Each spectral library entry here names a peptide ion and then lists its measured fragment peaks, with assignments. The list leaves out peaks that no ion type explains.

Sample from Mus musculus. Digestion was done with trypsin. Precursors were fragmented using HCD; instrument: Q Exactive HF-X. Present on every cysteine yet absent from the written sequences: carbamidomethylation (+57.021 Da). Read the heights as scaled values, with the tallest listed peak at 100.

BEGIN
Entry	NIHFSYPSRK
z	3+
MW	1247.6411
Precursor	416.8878
| # | Peak m/z | relative abundance | assignment |
| ---: | ---: | ---: | ---: |
| 1 | 110.070 | 25 | imm(H) |
| 2 | 120.081 | 13 | imm(F) |
| 3 | 129.103 | 30 | y1-H2O+ |
| 4 | 130.087 | 17 | y1-NH3+ |
| 5 | 136.076 | 100 | imm(Y) |
| 6 | 147.113 | 32 | y1+ |
| 7 | 200.140 | 20 | a2+ |
| 8 | 228.133 | 5 | b2+ |
| 9 | 244.152 | 22 | y4++ |
| 10 | 365.193 | 9 | b3+ |
| 11 | 390.246 | 12 | y3+ |
| 12 | 487.300 | 57 | y4+ |
| 13 | 511.264 | 11 | y8++ |
| 14 | 581.285 | 6 | b5-H2O+ |
| 15 | 599.292 | 11 | b5+ |
| 16 | 737.396 | 9 | y6+ |
| 17 | 884.468 | 7 | y7+ |
END
Conf.: 99%

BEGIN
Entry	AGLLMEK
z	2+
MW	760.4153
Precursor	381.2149
| # | Peak m/z | relative abundance | assignment |
| ---: | ---: | ---: | ---: |
| 1 | 101.072 | 10 | a2+ |
| 2 | 102.055 | 10 | imm(E) |
| 3 | 104.053 | 9 | imm(M) |
| 4 | 129.102 | 100 | y1-H2O+ |
| 5 | 130.086 | 67 | y1-NH3+ |
| 6 | 147.113 | 91 | y1+ |
| 7 | 214.156 | 8 | a3+ |
| 8 | 242.151 | 42 | b3+ |
| 9 | 258.145 | 34 | y2-H2O+ |
| 10 | 276.155 | 35 | y2+ |
| 11 | 407.196 | 32 | y3+ |
| 12 | 520.279 | 90 | y4+ |
| 13 | 615.362 | 55 | y5-H2O+ |
END
Conf.: 90%

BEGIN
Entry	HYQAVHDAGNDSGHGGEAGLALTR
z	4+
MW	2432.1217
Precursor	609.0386
| # | Peak m/z | relative abundance | assignment |
| ---: | ---: | ---: | ---: |
| 1 | 110.072 | 47 | imm(H) |
| 2 | 136.076 | 12 | imm(Y) |
| 3 | 175.119 | 9 | y1+ |
| 4 | 273.135 | 5 | a2+ |
| 5 | 301.130 | 8 | b2+ |
| 6 | 368.680 | 5 | b6++ |
| 7 | 426.195 | 11 | b7++ |
| 8 | 461.712 | 5 | b8++ |
| 9 | 497.208 | 5 | b14+++ |
| 10 | 541.297 | 4 | y11++ |
| 11 | 571.300 | 100 | a5+ |
| 12 | 578.242 | 6 | b17+++ |
| 13 | 599.293 | 12 | b5+ |
| 14 | 604.538 | 6 | parent-H2O++++ |
| 15 | 604.772 | 9 | parent-NH3++++ |
| 16 | 612.287 | 5 | y19+++ |
| 17 | 613.317 | 4 | y13++ |
| 18 | 630.399 | 7 | y6+ |
| 19 | 676.780 | 5 | b13++ |
| 20 | 701.430 | 5 | y7+ |
| 21 | 756.368 | 5 | y16++ |
| 22 | 766.028 | 5 | y23+++ |
| 23 | 766.357 | 9 | y23+++ isotope |
| 24 | 791.884 | 8 | y17++ |
| 25 | 849.397 | 11 | y18++ |
| 26 | 887.491 | 4 | y9+ |
| 27 | 944.518 | 13 | y10+ |
END
Conf.: 99%

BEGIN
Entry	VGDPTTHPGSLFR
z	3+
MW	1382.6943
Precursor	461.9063
| # | Peak m/z | relative abundance | assignment |
| ---: | ---: | ---: | ---: |
| 1 | 110.072 | 49 | imm(H) |
| 2 | 120.081 | 33 | imm(F) |
| 3 | 129.103 | 100 | a2+ |
| 4 | 157.097 | 22 | b2+ |
| 5 | 175.120 | 50 | y1+ |
| 6 | 407.226 | 9 | y7++ |
| 7 | 556.796 | 42 | y10++ |
| 8 | 642.821 | 12 | y12++ |
| 9 | 643.328 | 16 | y12++ isotope |
| 10 | 676.378 | 55 | y6+ |
| 11 | 813.441 | 9 | y7+ |
END
Conf.: 99%

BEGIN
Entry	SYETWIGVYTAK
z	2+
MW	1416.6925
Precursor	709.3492
| # | Peak m/z | relative abundance | assignment |
| ---: | ---: | ---: | ---: |
| 1 | 129.102 | 15 | y1-H2O+ |
| 2 | 136.076 | 86 | imm(Y) |
| 3 | 147.113 | 8 | y1+ |
| 4 | 159.092 | 100 | imm(W) |
| 5 | 223.108 | 57 | a2+ |
| 6 | 251.103 | 24 | b2+ |
| 7 | 319.198 | 7 | y3+ |
| 8 | 482.261 | 11 | y4+ |
| 9 | 638.353 | 32 | y6+ |
| 10 | 751.441 | 21 | y7+ |
| 11 | 937.516 | 16 | y8+ |
| 12 | 1038.565 | 16 | y9+ |
| 13 | 1167.607 | 10 | y10+ |
END
Conf.: 90%